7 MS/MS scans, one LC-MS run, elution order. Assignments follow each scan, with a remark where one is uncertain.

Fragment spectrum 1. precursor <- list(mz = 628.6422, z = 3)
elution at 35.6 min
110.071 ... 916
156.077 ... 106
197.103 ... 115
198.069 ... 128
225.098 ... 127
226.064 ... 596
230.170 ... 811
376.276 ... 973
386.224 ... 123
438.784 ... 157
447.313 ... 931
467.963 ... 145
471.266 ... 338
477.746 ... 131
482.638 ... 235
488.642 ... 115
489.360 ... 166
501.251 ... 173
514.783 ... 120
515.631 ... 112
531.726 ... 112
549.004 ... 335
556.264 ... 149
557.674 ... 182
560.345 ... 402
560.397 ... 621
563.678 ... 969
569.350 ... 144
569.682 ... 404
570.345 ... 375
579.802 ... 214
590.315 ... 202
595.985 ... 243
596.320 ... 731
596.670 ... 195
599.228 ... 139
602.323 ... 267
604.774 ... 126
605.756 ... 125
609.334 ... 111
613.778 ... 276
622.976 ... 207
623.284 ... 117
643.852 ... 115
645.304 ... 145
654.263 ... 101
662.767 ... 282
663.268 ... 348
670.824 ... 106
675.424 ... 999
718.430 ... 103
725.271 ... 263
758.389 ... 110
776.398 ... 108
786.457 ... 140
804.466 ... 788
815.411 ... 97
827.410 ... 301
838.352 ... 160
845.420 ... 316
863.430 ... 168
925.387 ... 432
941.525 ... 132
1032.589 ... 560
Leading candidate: [+229.1629]-S[+79.9663]SDGSLSHEDLAK[+229.1629]
Posterior probability: 0.60
Other contenders: [+229.1629]-SS[+79.9663]DGSLSHEDLAK[+229.1629] - 0.35
Localization is not certain.
Identified fragments (first sequence):
110.071 ... 916 = imm(H)
156.077 ... 106 = none
197.103 ... 115 = int. SH-CO
198.069 ... 128 = none
225.098 ... 127 = int. SH
226.064 ... 596 = none
230.170 ... 811 = tag ion
376.276 ... 973 = y1
386.224 ... 123 = b2-H3PO4
438.784 ... 157 = none
447.313 ... 931 = y2
467.963 ... 145 = none
471.266 ... 338 = y6 2+
477.746 ... 131 = none
482.638 ... 235 = none
488.642 ... 115 = none
489.360 ... 166 = none
501.251 ... 173 = b3-H3PO4
514.783 ... 120 = y7 2+
515.631 ... 112 = none
531.726 ... 112 = b8-H2O 2+
549.004 ... 335 = none
556.264 ... 149 = b9-H3PO4 2+
557.674 ... 182 = none
560.345 ... 402 = none
560.397 ... 621 = y3
563.678 ... 969 = none
569.350 ... 144 = none
569.682 ... 404 = none
570.345 ... 375 = none
579.802 ... 214 = none
590.315 ... 202 = none
595.985 ... 243 = precursor-H3PO4 3+
596.320 ... 731 = none
596.670 ... 195 = none
599.228 ... 139 = b3
602.323 ... 267 = none
604.774 ... 126 = none
605.756 ... 125 = none
609.334 ... 111 = none
613.778 ... 276 = b10-H3PO4 2+
622.976 ... 207 = none
623.284 ... 117 = none
643.852 ... 115 = none
645.304 ... 145 = b5-H3PO4
654.263 ... 101 = none
662.767 ... 282 = b10 2+
663.268 ... 348 = b10 2+ M+1
670.824 ... 106 = none
675.424 ... 999 = y4
718.430 ... 103 = none
725.271 ... 263 = b5-H2O
758.389 ... 110 = b6-H3PO4
776.398 ... 108 = none
786.457 ... 140 = y5-H2O
804.466 ... 788 = y5
815.411 ... 97 = none
827.410 ... 301 = none
838.352 ... 160 = b6-H2O
845.420 ... 316 = b7-H3PO4
863.430 ... 168 = none
925.387 ... 432 = b7-H2O
941.525 ... 132 = y6
1032.589 ... 560 = none

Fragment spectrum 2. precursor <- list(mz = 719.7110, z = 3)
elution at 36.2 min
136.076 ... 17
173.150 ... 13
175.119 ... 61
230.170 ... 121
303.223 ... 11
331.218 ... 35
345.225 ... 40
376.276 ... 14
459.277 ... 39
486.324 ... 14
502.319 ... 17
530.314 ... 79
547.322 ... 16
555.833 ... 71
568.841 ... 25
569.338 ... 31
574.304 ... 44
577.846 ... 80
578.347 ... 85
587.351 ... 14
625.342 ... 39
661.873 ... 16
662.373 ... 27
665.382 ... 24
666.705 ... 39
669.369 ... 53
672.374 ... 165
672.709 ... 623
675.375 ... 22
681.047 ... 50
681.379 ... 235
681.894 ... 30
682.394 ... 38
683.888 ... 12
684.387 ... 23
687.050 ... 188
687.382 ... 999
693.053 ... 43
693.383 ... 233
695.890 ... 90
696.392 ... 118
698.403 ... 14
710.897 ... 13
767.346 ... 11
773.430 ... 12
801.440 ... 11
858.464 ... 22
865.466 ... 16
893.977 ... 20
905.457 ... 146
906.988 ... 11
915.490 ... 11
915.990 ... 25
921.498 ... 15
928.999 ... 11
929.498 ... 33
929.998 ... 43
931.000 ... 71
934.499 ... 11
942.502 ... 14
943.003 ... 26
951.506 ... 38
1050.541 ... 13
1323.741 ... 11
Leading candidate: [+229.1629]-TQAYPDQK[+229.1629]PGTS[+79.9663]GLR
Posterior probability: 0.75
Other contenders: [+229.1629]-TQAYPDQK[+229.1629]PGT[+79.9663]SGLR - 0.25
Localization is not certain.
Identified fragments (first sequence):
136.076 ... 17 = imm(Y)
173.150 ... 13 = none
175.119 ... 61 = y1
230.170 ... 121 = tag ion
303.223 ... 11 = a1
331.218 ... 35 = b1
345.225 ... 40 = y3
376.276 ... 14 = none
459.277 ... 39 = b2
486.324 ... 14 = int. QK[+229.1629]
502.319 ... 17 = a3
530.314 ... 79 = b3
547.322 ... 16 = none
555.833 ... 71 = none
568.841 ... 25 = none
569.338 ... 31 = none
574.304 ... 44 = none
577.846 ... 80 = y9-H3PO4 2+
578.347 ... 85 = y9-H3PO4 2+ M+1
587.351 ... 14 = none
625.342 ... 39 = none
661.873 ... 16 = none
662.373 ... 27 = none
665.382 ... 24 = a4
666.705 ... 39 = none
669.369 ... 53 = y7-H3PO4
672.374 ... 165 = none
672.709 ... 623 = none
675.375 ... 22 = none
681.047 ... 50 = none
681.379 ... 235 = none
681.894 ... 30 = none
682.394 ... 38 = none
683.888 ... 12 = y11-H3PO4 2+
684.387 ... 23 = none
687.050 ... 188 = precursor-H3PO4 3+
687.382 ... 999 = b8-NH3 2+
693.053 ... 43 = none
693.383 ... 233 = b4
695.890 ... 90 = b8 2+
696.392 ... 118 = b8 2+ M+1
698.403 ... 14 = int. PDQK[+229.1629]
710.897 ... 13 = none
767.346 ... 11 = y7
773.430 ... 12 = none
801.440 ... 11 = none
858.464 ... 22 = none
865.466 ... 16 = none
893.977 ... 20 = none
905.457 ... 146 = b6
906.988 ... 11 = none
915.490 ... 11 = none
915.990 ... 25 = none
921.498 ... 15 = none
928.999 ... 11 = none
929.498 ... 33 = none
929.998 ... 43 = none
931.000 ... 71 = none
934.499 ... 11 = none
942.502 ... 14 = none
943.003 ... 26 = none
951.506 ... 38 = none
1050.541 ... 13 = none
1323.741 ... 11 = none

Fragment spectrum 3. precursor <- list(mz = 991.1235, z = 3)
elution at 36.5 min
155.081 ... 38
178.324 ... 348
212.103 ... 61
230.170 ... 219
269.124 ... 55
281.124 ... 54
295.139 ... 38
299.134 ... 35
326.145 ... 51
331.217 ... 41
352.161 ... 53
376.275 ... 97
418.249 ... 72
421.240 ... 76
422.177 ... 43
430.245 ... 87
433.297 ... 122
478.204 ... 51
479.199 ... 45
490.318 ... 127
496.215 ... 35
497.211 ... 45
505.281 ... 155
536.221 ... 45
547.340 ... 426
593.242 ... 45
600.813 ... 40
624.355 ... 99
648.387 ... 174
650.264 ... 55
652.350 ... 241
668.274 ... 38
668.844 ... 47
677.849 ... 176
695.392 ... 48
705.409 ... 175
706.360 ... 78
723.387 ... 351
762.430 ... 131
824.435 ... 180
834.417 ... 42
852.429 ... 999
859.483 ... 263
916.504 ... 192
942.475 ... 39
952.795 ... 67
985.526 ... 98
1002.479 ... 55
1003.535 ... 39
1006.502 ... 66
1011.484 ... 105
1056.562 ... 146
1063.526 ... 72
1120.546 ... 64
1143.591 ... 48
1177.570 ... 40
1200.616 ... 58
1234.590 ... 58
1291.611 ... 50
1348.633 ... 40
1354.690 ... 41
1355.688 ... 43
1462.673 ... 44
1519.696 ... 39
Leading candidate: [+229.1629]-TSSFAEPGGGGGGGGGGPGGSAS[+79.9663]GPGGTGGGK[+229.1629]
Posterior probability: 0.75
Other contenders: [+229.1629]-TSSFAEPGGGGGGGGGGPGGS[+79.9663]ASGPGGTGGGK[+229.1629] - 0.20
Localization is not certain.
Identified fragments (first sequence):
155.081 ... 38 = int. PG
178.324 ... 348 = none
212.103 ... 61 = int. PGG
230.170 ... 219 = tag ion
269.124 ... 55 = int. PGGG
281.124 ... 54 = none
295.139 ... 38 = none
299.134 ... 35 = int. PGGS
326.145 ... 51 = int. PGGGG
331.217 ... 41 = b1
352.161 ... 53 = none
376.275 ... 97 = y1
418.249 ... 72 = b2
421.240 ... 76 = y8-H2O 2+
422.177 ... 43 = none
430.245 ... 87 = y8 2+
433.297 ... 122 = y2
478.204 ... 51 = none
479.199 ... 45 = none
490.318 ... 127 = y3
496.215 ... 35 = none
497.211 ... 45 = none
505.281 ... 155 = b3
536.221 ... 45 = none
547.340 ... 426 = y4
593.242 ... 45 = none
600.813 ... 40 = y13-H3PO4 2+
624.355 ... 99 = a4
648.387 ... 174 = y5
650.264 ... 55 = none
652.350 ... 241 = b4
668.274 ... 38 = none
668.844 ... 47 = none
677.849 ... 176 = y15-H3PO4 2+
695.392 ... 48 = a5
705.409 ... 175 = y6
706.360 ... 78 = y16-H3PO4 2+
723.387 ... 351 = b5
762.430 ... 131 = y7
824.435 ... 180 = a6
834.417 ... 42 = b6-H2O
852.429 ... 999 = b6
859.483 ... 263 = y8
916.504 ... 192 = y9
942.475 ... 39 = none
952.795 ... 67 = none
985.526 ... 98 = y10-H3PO4
1002.479 ... 55 = none
1003.535 ... 39 = none
1006.502 ... 66 = b8
1011.484 ... 105 = y26-H3PO4 2+
1056.562 ... 146 = y11-H3PO4
1063.526 ... 72 = b9
1120.546 ... 64 = b10
1143.591 ... 48 = y12-H3PO4
1177.570 ... 40 = b11
1200.616 ... 58 = y13-H3PO4
1234.590 ... 58 = b12
1291.611 ... 50 = b13
1348.633 ... 40 = b14
1354.690 ... 41 = y15-H3PO4
1355.688 ... 43 = y15-H3PO4 M+1
1462.673 ... 44 = b16
1519.696 ... 39 = b17

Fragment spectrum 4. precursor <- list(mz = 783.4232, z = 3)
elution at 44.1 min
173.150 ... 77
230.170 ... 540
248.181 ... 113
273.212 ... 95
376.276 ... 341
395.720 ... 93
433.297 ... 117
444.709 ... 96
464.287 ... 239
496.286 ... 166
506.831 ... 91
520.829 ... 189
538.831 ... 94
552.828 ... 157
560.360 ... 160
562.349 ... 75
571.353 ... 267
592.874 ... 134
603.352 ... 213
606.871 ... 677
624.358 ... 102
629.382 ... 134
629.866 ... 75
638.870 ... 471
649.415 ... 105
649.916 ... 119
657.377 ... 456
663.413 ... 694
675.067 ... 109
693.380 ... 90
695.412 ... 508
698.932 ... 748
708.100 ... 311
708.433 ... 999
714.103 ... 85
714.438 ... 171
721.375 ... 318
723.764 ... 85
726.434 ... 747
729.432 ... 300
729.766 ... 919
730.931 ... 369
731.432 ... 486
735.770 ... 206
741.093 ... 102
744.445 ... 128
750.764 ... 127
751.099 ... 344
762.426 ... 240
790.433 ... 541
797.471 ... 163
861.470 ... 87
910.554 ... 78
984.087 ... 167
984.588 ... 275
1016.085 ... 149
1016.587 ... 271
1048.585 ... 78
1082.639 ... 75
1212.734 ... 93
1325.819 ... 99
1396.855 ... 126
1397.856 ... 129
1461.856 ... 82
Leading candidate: [+229.1629]-M[+15.9949]QK[+229.1629]EITALAPS[+79.9663]TM[+15.9949]K[+229.1629]
Posterior probability: 0.95
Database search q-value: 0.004
Identified fragments:
173.150 ... 77 = none
230.170 ... 540 = tag ion
248.181 ... 113 = none
273.212 ... 95 = none
376.276 ... 341 = y1
395.720 ... 93 = y5-H3PO4 2+
433.297 ... 117 = none
444.709 ... 96 = y5 2+
464.287 ... 239 = none
496.286 ... 166 = b4 2+
506.831 ... 91 = none
520.829 ... 189 = none
538.831 ... 94 = none
552.828 ... 157 = b5 2+
560.360 ... 160 = y3-CH4SO
562.349 ... 75 = none
571.353 ... 267 = none
592.874 ... 134 = none
603.352 ... 213 = b6 2+
606.871 ... 677 = none
624.358 ... 102 = y3
629.382 ... 134 = none
629.866 ... 75 = b7-H2O 2+
638.870 ... 471 = b7 2+
649.415 ... 105 = none
649.916 ... 119 = none
657.377 ... 456 = none
663.413 ... 694 = none
675.067 ... 109 = none
693.380 ... 90 = y4-H3PO4
695.412 ... 508 = b8 2+
698.932 ... 748 = none
708.100 ... 311 = none
708.433 ... 999 = none
714.103 ... 85 = none
714.438 ... 171 = none
721.375 ... 318 = none
723.764 ... 85 = none
726.434 ... 747 = none
729.432 ... 300 = none
729.766 ... 919 = none
730.931 ... 369 = b9 2+
731.432 ... 486 = b9 2+ M+1
735.770 ... 206 = none
741.093 ... 102 = none
744.445 ... 128 = none
750.764 ... 127 = precursor-H3PO4 3+
751.099 ... 344 = none
762.426 ... 240 = none
790.433 ... 541 = y5-H3PO4
797.471 ... 163 = none
861.470 ... 87 = y6-H3PO4
910.554 ... 78 = none
984.087 ... 167 = none
984.588 ... 275 = none
1016.085 ... 149 = none
1016.587 ... 271 = none
1048.585 ... 78 = none
1082.639 ... 75 = none
1212.734 ... 93 = b7-CH4SO
1325.819 ... 99 = b8-CH4SO
1396.855 ... 126 = b9-CH4SO
1397.856 ... 129 = b9-CH4SO M+1
1461.856 ... 82 = none

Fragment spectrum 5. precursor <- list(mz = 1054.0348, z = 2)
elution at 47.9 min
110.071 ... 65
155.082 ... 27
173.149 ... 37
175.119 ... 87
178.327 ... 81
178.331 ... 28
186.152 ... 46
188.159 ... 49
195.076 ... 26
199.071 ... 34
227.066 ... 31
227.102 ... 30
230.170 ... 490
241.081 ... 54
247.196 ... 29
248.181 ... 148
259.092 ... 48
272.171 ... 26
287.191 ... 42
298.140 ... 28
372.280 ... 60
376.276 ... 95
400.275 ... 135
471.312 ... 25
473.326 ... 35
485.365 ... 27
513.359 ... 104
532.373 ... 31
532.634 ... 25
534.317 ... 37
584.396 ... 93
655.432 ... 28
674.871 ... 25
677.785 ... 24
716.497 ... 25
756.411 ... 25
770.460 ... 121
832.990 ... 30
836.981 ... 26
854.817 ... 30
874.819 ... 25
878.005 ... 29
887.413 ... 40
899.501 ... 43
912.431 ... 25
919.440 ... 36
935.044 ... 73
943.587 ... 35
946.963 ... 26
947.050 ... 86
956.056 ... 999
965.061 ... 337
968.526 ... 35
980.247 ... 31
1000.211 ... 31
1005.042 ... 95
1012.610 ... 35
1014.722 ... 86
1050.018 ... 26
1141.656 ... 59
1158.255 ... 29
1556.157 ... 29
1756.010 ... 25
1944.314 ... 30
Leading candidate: [+229.1629]-GILAADES[+79.9663]TGS[+79.9663]IAK[+229.1629]R
Posterior probability: 0.55
Other contenders: [+229.1629]-GILAADES[+79.9663]T[+79.9663]GSIAK[+229.1629]R - 0.40
Localization is not certain.
Identified fragments (first sequence):
110.071 ... 65 = none
155.082 ... 27 = none
173.149 ... 37 = none
175.119 ... 87 = y1
178.327 ... 81 = none
178.331 ... 28 = none
186.152 ... 46 = none
188.159 ... 49 = none
195.076 ... 26 = none
199.071 ... 34 = none
227.066 ... 31 = none
227.102 ... 30 = none
230.170 ... 490 = tag ion
241.081 ... 54 = none
247.196 ... 29 = none
248.181 ... 148 = none
259.092 ... 48 = none
272.171 ... 26 = none
287.191 ... 42 = b1
298.140 ... 28 = none
372.280 ... 60 = a2
376.276 ... 95 = none
400.275 ... 135 = b2
471.312 ... 25 = none
473.326 ... 35 = none
485.365 ... 27 = a3
513.359 ... 104 = b3
532.373 ... 31 = y2
532.634 ... 25 = none
534.317 ... 37 = none
584.396 ... 93 = b4
655.432 ... 28 = b5
674.871 ... 25 = none
677.785 ... 24 = none
716.497 ... 25 = y4
756.411 ... 25 = none
770.460 ... 121 = b6
832.990 ... 30 = none
836.981 ... 26 = none
854.817 ... 30 = none
874.819 ... 25 = none
878.005 ... 29 = none
887.413 ... 40 = none
899.501 ... 43 = b7
912.431 ... 25 = none
919.440 ... 36 = none
935.044 ... 73 = none
943.587 ... 35 = y7-H3PO4
946.963 ... 26 = none
947.050 ... 86 = none
956.056 ... 999 = none
965.061 ... 337 = none
968.526 ... 35 = b8-H3PO4
980.247 ... 31 = none
1000.211 ... 31 = none
1005.042 ... 95 = precursor-H3PO4 2+
1012.610 ... 35 = none
1014.722 ... 86 = none
1050.018 ... 26 = none
1141.656 ... 59 = none
1158.255 ... 29 = none
1556.157 ... 29 = none
1756.010 ... 25 = none
1944.314 ... 30 = none

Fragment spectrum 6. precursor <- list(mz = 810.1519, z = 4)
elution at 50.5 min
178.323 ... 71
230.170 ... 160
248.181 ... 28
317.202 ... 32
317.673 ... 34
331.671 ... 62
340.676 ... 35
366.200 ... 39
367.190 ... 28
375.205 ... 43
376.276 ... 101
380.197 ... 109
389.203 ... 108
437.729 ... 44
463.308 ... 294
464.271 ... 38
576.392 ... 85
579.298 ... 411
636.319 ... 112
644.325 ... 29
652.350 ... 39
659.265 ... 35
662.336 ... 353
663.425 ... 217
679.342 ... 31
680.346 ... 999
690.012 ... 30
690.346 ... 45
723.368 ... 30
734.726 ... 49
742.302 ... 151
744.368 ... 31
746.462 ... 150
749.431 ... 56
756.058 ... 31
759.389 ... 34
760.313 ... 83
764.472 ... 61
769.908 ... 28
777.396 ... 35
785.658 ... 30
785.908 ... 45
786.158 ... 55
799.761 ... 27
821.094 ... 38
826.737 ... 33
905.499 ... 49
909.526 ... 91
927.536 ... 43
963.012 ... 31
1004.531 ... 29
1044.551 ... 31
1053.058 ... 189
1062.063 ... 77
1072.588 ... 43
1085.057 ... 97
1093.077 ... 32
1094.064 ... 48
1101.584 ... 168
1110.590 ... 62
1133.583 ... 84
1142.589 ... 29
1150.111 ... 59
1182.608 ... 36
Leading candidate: [+229.1629]-SFDTPPPPM[+15.9949]DEK[+229.1629]HNYYT[+79.9663]SISK[+229.1629]
Posterior probability: 0.95
Other contenders: [+229.1629]-SFDTPPPPM[+15.9949]DEK[+229.1629]HNYYTS[+79.9663]ISK[+229.1629] - 0.05
Localization is not certain.
Identified fragments (first sequence):
178.323 ... 71 = none
230.170 ... 160 = tag ion
248.181 ... 28 = none
317.202 ... 32 = b1
317.673 ... 34 = none
331.671 ... 62 = none
340.676 ... 35 = none
366.200 ... 39 = none
367.190 ... 28 = none
375.205 ... 43 = none
376.276 ... 101 = y1
380.197 ... 109 = none
389.203 ... 108 = none
437.729 ... 44 = none
463.308 ... 294 = y2
464.271 ... 38 = b2
576.392 ... 85 = y3
579.298 ... 411 = b3
636.319 ... 112 = none
644.325 ... 29 = none
652.350 ... 39 = a4
659.265 ... 35 = none
662.336 ... 353 = b4-H2O
663.425 ... 217 = y4
679.342 ... 31 = none
680.346 ... 999 = b4
690.012 ... 30 = b14 3+
690.346 ... 45 = b14 3+ M+1
723.368 ... 30 = none
734.726 ... 49 = none
742.302 ... 151 = none
744.368 ... 31 = b15 3+
746.462 ... 150 = y5-H3PO4
749.431 ... 56 = none
756.058 ... 31 = none
759.389 ... 34 = b5-H2O
760.313 ... 83 = none
764.472 ... 61 = none
769.908 ... 28 = none
777.396 ... 35 = b5
785.658 ... 30 = precursor-H3PO4 4+
785.908 ... 45 = precursor-H3PO4 4+ M+1
786.158 ... 55 = precursor-H3PO4 4+ M+2
799.761 ... 27 = none
821.094 ... 38 = none
826.737 ... 33 = none
905.499 ... 49 = y11-H3PO4 2+
909.526 ... 91 = y6-H3PO4
927.536 ... 43 = none
963.012 ... 31 = y12-H3PO4 2+
1004.531 ... 29 = none
1044.551 ... 31 = none
1053.058 ... 189 = none
1062.063 ... 77 = none
1072.588 ... 43 = y7-H3PO4
1085.057 ... 97 = y14-H3PO4 2+
1093.077 ... 32 = none
1094.064 ... 48 = none
1101.584 ... 168 = none
1110.590 ... 62 = none
1133.583 ... 84 = y15-H3PO4 2+
1142.589 ... 29 = none
1150.111 ... 59 = none
1182.608 ... 36 = none

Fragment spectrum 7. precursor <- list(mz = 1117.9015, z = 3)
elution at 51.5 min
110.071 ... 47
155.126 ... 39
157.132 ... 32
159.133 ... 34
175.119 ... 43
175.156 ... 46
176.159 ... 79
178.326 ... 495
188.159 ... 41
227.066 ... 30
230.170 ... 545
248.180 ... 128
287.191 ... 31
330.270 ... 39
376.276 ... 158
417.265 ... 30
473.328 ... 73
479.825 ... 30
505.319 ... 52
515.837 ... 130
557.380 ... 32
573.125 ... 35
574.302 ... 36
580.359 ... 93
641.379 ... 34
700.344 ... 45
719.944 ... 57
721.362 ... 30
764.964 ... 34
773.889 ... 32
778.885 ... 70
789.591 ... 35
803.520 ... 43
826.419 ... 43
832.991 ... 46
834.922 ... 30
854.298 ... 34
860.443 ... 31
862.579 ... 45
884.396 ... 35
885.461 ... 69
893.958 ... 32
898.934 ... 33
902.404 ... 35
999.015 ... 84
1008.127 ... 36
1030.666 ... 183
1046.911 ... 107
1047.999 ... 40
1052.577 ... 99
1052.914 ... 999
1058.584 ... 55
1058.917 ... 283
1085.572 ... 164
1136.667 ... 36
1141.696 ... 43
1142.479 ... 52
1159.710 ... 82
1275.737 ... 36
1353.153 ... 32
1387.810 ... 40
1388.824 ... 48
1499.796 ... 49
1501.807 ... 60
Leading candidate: [+229.1629]-GSAEGS[+79.9663]S[+79.9663]DEEGK[+229.1629]LVIDEPAK[+229.1629]EK[+229.1629]
Posterior probability: 0.85
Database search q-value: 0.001
Identified fragments:
110.071 ... 47 = none
155.126 ... 39 = none
157.132 ... 32 = none
159.133 ... 34 = none
175.119 ... 43 = none
175.156 ... 46 = none
176.159 ... 79 = none
178.326 ... 495 = none
188.159 ... 41 = none
227.066 ... 30 = none
230.170 ... 545 = tag ion
248.180 ... 128 = none
287.191 ... 31 = b1
330.270 ... 39 = none
376.276 ... 158 = y1
417.265 ... 30 = a3
473.328 ... 73 = none
479.825 ... 30 = none
505.319 ... 52 = y2
515.837 ... 130 = y5 2+
557.380 ... 32 = none
573.125 ... 35 = none
574.302 ... 36 = b4
580.359 ... 93 = y6 2+
641.379 ... 34 = none
700.344 ... 45 = b6-H3PO4
719.944 ... 57 = none
721.362 ... 30 = none
764.964 ... 34 = none
773.889 ... 32 = none
778.885 ... 70 = none
789.591 ... 35 = none
803.520 ... 43 = none
826.419 ... 43 = none
832.991 ... 46 = none
834.922 ... 30 = none
854.298 ... 34 = none
860.443 ... 31 = none
862.579 ... 45 = y3
884.396 ... 35 = none
885.461 ... 69 = none
893.958 ... 32 = none
898.934 ... 33 = none
902.404 ... 35 = none
999.015 ... 84 = none
1008.127 ... 36 = none
1030.666 ... 183 = y5
1046.911 ... 107 = none
1047.999 ... 40 = b16-H3PO4 2+
1052.577 ... 99 = none
1052.914 ... 999 = none
1058.584 ... 55 = none
1058.917 ... 283 = none
1085.572 ... 164 = none
1136.667 ... 36 = y14 2+
1141.696 ... 43 = y6-H2O
1142.479 ... 52 = none
1159.710 ... 82 = y6
1275.737 ... 36 = none
1353.153 ... 32 = none
1387.810 ... 40 = y8
1388.824 ... 48 = y8 M+1
1499.796 ... 49 = none
1501.807 ... 60 = none

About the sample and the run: Derived from Mus musculus. The peptides come from proteins digested with trypsin. Acquisition was done on Orbitrap Fusion Lumos.